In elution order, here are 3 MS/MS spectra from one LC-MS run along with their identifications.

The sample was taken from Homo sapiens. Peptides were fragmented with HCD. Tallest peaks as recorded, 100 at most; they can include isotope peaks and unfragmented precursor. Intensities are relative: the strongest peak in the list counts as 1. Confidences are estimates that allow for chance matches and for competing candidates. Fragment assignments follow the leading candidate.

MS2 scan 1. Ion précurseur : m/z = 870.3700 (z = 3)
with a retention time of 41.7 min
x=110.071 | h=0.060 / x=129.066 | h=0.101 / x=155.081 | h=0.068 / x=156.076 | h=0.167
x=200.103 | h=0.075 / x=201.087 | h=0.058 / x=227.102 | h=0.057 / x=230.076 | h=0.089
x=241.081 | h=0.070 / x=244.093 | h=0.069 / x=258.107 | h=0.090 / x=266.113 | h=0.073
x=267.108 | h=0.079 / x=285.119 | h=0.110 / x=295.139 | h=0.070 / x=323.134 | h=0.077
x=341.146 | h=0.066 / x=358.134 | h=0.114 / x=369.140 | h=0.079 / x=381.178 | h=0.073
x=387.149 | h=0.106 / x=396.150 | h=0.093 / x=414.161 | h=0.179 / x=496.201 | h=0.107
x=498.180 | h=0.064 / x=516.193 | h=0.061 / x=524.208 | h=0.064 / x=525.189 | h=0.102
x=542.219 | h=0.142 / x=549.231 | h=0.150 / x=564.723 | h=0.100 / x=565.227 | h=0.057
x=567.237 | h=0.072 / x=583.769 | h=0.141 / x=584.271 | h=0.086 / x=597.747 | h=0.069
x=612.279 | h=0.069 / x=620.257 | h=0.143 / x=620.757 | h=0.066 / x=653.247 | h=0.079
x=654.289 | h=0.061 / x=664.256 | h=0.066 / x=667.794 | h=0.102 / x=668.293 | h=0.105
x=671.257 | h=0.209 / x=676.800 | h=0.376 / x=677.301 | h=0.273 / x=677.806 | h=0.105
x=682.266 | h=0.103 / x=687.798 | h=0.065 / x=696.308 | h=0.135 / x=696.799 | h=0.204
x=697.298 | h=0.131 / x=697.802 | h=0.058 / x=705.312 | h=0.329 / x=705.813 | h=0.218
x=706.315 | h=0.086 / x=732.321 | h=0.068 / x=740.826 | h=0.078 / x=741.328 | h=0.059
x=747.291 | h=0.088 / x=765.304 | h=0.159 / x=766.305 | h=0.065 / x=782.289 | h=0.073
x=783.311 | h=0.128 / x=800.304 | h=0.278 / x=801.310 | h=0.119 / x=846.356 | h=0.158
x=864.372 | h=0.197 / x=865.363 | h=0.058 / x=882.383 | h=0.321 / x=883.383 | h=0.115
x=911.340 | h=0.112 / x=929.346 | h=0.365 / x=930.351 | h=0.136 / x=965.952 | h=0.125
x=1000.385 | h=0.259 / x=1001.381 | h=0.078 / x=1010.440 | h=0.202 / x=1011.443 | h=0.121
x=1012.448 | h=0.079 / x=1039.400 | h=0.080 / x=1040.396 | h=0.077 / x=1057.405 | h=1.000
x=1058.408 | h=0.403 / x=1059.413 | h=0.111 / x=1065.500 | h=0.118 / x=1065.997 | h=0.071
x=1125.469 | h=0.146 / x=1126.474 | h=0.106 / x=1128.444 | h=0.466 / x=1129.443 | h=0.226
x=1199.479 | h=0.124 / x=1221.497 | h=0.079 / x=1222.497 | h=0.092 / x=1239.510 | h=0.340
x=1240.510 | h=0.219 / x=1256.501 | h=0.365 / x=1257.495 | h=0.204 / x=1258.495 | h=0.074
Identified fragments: 156.076 = y1 +H; 285.119 = y2 +E; 414.161 = y3 +E; 542.219 = y4 +Q; 671.257 = y5 +E; 800.304 = y6 +E; 929.346 = y7 +E; 1000.385 = y8 +A; 1057.405 = y9 +G; 1128.444 = y10 +A; 564.723 = y10^2; 1199.479 = y11 +A; 1256.501 = y12 +G; 341.146 = b4; 567.237 = b6 +PE; 682.266 = b7 +D; 783.311 = b8 +T; 882.383 = b9 +V; 1010.440 = b10 +Q; 1125.469 = b11 +D; 1239.510 = b12 +N; 267.108 = y2-H2O; 396.150 = y3-H2O; 524.208 = y4-H2O; 525.189 = y4-NH3; 653.247 = y5-H2O; 782.289 = y6-H2O; 911.340 = y7-H2O; 1039.400 = y9-H2O; 266.113 = b3-H2O; 323.134 = b4-H2O; 549.231 = b6-H2O; 664.256 = b7-H2O; 765.304 = b8-H2O; 1221.497 = b12-H2O; 129.066 = internal GA; 155.081 = internal GP; 200.103 = internal GAA; 201.087 = internal AE; 227.102 = internal PE; 230.076 = internal DN; 244.093 = internal QD; 258.107 = internal EQ; 358.134 = internal QDN; 369.140 = internal EEQ-H2O; 381.178 = internal PGPE; 387.149 = internal EEQ; 496.201 = internal PGPED; 516.193 = internal EEEQ; 110.071 = imm H; 565.227 = y10^2 iso1; 766.305 = b8-H2O iso1; 801.310 = y6 iso1; 883.383 = b9 iso1; 930.351 = y7 iso1; 1001.381 = y8 iso1; 1011.443 = b10 iso1; 1012.448 = b10 iso2; 1040.396 = y9-H2O iso1; 1058.408 = y9 iso1; 1059.413 = y9 iso2; 1126.474 = b11 iso1; 1129.443 = y10 iso1; 1222.497 = b12-H2O iso1; 1240.510 = b12 iso1; 1257.495 = y12 iso1; 1258.495 = y12 iso2
Best match: EGPGPEDTVQDNLGAAGAEEEQEEH isolated at M+1
P(correct): 90%
Calculated mass: 2607.0845 Da
Residues whose order the peaks leave open: E1-G4, P5-E6

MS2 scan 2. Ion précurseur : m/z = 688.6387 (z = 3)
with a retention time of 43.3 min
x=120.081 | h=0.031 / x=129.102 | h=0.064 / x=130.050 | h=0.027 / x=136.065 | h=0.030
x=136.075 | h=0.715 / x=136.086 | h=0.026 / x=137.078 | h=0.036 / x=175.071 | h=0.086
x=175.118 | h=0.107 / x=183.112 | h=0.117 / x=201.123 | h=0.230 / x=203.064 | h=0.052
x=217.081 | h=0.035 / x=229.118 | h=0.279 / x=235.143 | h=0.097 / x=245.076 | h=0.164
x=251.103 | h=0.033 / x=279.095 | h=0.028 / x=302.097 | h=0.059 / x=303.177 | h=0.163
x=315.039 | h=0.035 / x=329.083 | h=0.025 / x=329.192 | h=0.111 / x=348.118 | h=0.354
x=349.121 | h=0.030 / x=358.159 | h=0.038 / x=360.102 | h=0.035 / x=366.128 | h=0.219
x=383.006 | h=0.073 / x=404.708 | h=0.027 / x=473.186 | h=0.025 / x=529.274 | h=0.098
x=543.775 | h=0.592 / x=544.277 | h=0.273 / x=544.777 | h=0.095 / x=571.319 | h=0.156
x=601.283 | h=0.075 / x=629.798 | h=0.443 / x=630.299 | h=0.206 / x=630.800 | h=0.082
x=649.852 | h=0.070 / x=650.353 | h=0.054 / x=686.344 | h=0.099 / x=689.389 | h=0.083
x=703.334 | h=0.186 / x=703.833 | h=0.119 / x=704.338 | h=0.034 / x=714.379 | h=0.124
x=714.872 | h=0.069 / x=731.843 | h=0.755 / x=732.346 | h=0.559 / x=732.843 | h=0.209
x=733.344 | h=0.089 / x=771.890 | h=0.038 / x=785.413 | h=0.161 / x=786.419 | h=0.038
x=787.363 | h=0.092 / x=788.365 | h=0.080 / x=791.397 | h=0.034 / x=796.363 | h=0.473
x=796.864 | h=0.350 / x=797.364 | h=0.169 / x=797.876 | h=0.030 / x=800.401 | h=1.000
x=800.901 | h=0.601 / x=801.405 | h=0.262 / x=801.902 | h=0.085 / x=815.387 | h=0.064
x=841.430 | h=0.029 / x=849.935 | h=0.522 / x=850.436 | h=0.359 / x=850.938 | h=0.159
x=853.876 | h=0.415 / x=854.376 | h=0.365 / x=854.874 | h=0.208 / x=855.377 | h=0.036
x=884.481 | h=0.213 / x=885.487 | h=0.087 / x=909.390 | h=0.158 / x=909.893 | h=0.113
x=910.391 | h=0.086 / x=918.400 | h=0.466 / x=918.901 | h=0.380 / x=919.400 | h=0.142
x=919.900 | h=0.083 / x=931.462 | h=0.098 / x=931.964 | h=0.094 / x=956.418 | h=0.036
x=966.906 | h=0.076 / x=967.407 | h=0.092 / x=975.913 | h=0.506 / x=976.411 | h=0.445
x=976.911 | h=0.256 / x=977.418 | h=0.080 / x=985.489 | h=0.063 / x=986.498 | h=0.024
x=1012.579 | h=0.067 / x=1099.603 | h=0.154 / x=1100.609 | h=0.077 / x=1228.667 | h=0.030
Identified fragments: 175.118 = y1 +R; 303.177 = y2 +Q; 529.274 = y4 +PE; 543.775 = y8^2; 601.283 = y9^2 +D; 629.798 = y10^2 +G; 703.334 = y11^2 +F; 731.843 = y12^2 +G; 796.363 = y13^2 +E; 853.876 = y14^2 +D; 918.400 = y15^2 +E; 975.913 = y16^2 +D; 229.118 = b2 +LD; 358.159 = b3 +E; 473.186 = b4 +D; 787.363 = y13-H2O^2; 909.390 = y15-H2O^2; 966.906 = y16-H2O^2; 201.123 = a2; 217.081 = internal DE-CO; 245.076 = internal DE; 302.097 = internal DEG; 360.102 = internal DED; 120.081 = imm F; 544.277 = y8^2 iso1; 544.777 = y8^2 iso2; 630.299 = y10^2 iso1; 630.800 = y10^2 iso2; 703.833 = y11^2 iso1; 704.338 = y11^2 iso2; 732.346 = y12^2 iso1; 732.843 = y12^2 iso2; 733.344 = y12^2 iso3; 796.864 = y13^2 iso1; 797.364 = y13^2 iso2; 854.376 = y14^2 iso1; 854.874 = y14^2 iso2; 855.377 = y14^2 iso3; 909.893 = y15-H2O^2 iso1; 910.391 = y15-H2O^2 iso2; 918.901 = y15^2 iso1; 919.400 = y15^2 iso2; 919.900 = y15^2 iso3; 967.407 = y16-H2O^2 iso1; 976.411 = y16^2 iso1; 976.911 = y16^2 iso2; 977.418 = y16^2 iso3
Best match: LDEDEGFGDWSQRPEQR
P(correct): 99%
Calculated mass: 2062.8981 Da
Residues whose order the peaks leave open: W10-R13, P14-E15

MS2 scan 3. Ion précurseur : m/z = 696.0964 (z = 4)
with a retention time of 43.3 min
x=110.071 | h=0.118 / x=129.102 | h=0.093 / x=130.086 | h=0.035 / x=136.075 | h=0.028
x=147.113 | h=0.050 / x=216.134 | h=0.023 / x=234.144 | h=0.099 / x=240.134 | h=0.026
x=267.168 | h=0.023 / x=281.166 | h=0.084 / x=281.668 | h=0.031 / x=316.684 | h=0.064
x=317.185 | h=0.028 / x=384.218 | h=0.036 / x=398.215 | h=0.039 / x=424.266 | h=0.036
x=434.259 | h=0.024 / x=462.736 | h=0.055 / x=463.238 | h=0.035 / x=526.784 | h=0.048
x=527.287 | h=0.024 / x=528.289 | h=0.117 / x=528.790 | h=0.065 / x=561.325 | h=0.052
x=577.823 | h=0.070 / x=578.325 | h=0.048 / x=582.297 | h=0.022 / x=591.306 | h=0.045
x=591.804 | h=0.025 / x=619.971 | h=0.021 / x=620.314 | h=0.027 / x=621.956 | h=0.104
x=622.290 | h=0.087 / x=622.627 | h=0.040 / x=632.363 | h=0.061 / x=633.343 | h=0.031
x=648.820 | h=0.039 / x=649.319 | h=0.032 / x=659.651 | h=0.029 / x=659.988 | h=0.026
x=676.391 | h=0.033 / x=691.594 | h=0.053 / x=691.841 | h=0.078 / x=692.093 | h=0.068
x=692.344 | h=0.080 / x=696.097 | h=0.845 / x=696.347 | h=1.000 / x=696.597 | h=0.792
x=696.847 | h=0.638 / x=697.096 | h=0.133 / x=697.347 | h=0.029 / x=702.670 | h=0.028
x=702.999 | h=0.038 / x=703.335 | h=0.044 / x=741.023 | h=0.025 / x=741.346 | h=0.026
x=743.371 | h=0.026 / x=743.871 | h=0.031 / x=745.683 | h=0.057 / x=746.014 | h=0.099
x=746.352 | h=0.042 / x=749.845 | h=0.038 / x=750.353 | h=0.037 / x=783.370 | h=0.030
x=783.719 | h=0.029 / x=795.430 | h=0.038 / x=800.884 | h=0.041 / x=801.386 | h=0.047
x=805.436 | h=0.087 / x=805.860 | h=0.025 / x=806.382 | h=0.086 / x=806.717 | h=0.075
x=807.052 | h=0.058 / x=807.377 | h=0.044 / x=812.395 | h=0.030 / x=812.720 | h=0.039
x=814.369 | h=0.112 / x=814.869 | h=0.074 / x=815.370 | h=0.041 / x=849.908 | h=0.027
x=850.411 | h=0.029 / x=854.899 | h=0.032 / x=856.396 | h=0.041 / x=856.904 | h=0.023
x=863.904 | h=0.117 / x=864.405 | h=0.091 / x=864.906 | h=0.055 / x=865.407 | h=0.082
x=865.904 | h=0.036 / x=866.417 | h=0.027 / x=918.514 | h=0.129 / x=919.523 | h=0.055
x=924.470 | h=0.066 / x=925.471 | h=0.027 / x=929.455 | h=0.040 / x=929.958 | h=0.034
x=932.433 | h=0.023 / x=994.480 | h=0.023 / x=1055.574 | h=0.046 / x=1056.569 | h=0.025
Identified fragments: 147.113 = y1 +K; 234.144 = y2 +S; 434.259 = y4 +SL; 676.391 = y6 +EL; 805.436 = y7 +E; 918.514 = y8 +L; 1055.574 = y9 +H; 528.289 = y9^2; 577.823 = y10^2 +V; 743.371 = y13^2 +SDE; 800.884 = y14^2 +D; 929.455 = y16^2 +KE; 619.971 = y16^3; 741.023 = y19^3 +AYE; 424.266 = b4; 561.325 = b5 +H; 281.166 = b5^2; 632.363 = b6 +A; 316.684 = b6^2; 795.430 = b7 +Y; 398.215 = b7^2; 924.470 = b8 +E; 462.736 = b8^2; 526.784 = b9^2 +K; 591.306 = b10^2 +E; 648.820 = b11^2 +D; 749.845 = b13^2 +SD; 814.369 = b14^2 +E; 863.904 = b15^2 +V; 932.433 = b16^2 +H; 621.956 = b16^3; 659.651 = b17^3 +L; 702.670 = b18^3 +E; 745.683 = b19^3 +E; 783.370 = b20^3 +L; 812.395 = b21^3 +S; 129.102 = y1-H2O; 130.086 = y1-NH3; 216.134 = y2-H2O; 633.343 = y11-H2O^2; 856.396 = y15-H2O^2; 582.297 = b10-H2O^2; 805.860 = b14-NH3^2; 854.899 = b15-H2O^2; 691.594 = precursor-H2O^4; 691.841 = precursor-NH3^4; 696.097 = precursor^4; 110.071 = imm H; 136.075 = imm Y; 281.668 = b5^2 iso1; 317.185 = b6^2 iso1; 463.238 = b8^2 iso1; 527.287 = b9^2 iso1; 528.790 = y9^2 iso1; 578.325 = y10^2 iso1; 591.804 = b10^2 iso1; 622.290 = b16^3 iso1; 622.627 = b16^3 iso2; 649.319 = b11^2 iso1; 659.988 = b17^3 iso1; 692.093 = precursor-NH3^4 iso1; 692.344 = precursor-NH3^4 iso2; 696.347 = precursor^4 iso1; 696.597 = precursor^4 iso2; 696.847 = precursor^4 iso3; 702.999 = b18^3 iso1; 703.335 = b18^3 iso2; 743.871 = y13^2 iso1; 746.014 = b19^3 iso1; 746.352 = b19^3 iso2; 750.353 = b13^2 iso1; 801.386 = y14^2 iso1; 814.869 = b14^2 iso1; 815.370 = b14^2 iso2; 856.904 = y15-H2O^2 iso1; 864.405 = b15^2 iso1; 864.906 = b15^2 iso2; 865.407 = b15^2 iso3; 919.523 = y8 iso1; 925.471 = b8 iso1; 929.958 = y16^2 iso1; 1056.569 = y9 iso1
Best match: RPGLHAYEKEDSDEVHLEELSLSK
P(correct): 99%
Calculated mass: 2780.3617 Da
Residues whose order the peaks leave open: R1-L4, S12-D13